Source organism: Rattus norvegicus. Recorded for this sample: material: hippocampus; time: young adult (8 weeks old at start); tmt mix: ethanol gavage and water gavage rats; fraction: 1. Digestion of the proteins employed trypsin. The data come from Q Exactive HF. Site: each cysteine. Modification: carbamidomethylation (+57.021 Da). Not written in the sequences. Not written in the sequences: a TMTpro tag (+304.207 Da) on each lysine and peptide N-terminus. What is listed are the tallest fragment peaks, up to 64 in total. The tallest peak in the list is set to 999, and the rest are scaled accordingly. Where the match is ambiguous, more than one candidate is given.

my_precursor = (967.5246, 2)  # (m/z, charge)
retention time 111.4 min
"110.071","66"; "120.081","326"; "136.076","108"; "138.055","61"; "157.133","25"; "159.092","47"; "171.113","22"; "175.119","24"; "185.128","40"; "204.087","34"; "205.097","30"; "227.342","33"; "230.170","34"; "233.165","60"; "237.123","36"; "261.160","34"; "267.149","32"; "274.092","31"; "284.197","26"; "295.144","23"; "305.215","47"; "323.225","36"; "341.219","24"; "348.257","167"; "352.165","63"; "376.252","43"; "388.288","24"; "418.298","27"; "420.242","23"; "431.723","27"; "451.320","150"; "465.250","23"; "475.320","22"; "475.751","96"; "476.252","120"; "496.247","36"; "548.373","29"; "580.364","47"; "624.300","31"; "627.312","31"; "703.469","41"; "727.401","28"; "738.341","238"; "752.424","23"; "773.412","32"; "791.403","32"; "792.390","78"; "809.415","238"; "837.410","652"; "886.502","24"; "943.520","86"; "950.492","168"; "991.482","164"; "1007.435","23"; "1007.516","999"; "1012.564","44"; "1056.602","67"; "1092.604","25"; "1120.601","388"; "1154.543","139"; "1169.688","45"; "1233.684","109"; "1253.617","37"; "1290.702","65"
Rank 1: DGM(ox)NVLGLIGFFIAF, high
Precursor error: +0.1 ppm; Intensity explained: 68%; Backbone bonds with an ion: 10 of 14; Precursor neutral mass: 1933.035 Da; Order not fixed by the main ion series: G2-M3, F11-I13, A14-F15
Explained peaks: 120.081 = Imm-F | 157.133 = IA-CO internal | 171.113 = LG internal | 185.128 = IA internal | 205.097 = GF internal | 233.165 = FI-CO internal | 237.123 = y2 | 261.160 = FI internal | 267.149 = FF-CO internal | 284.197 = LGL internal | 295.144 = FF internal | 305.215 = intact tag | 341.219 = GLIG internal | 352.165 = GFF internal | 420.242 = b1 | 465.250 = IGFF internal | 624.300 = b3 | 738.341 = b4 | 773.412 = b5-CH4SO | 809.415 = a5 | 837.410 = b5 | 886.502 = b6-CH4SO | 943.520 = b7-CH4SO | 950.492 = b6 | 1007.516 = b7 | 1056.602 = b8-CH4SO | 1092.604 = a8 | 1120.601 = b8 | 1169.688 = b9-CH4SO | 1233.684 = b9 | 1290.702 = b10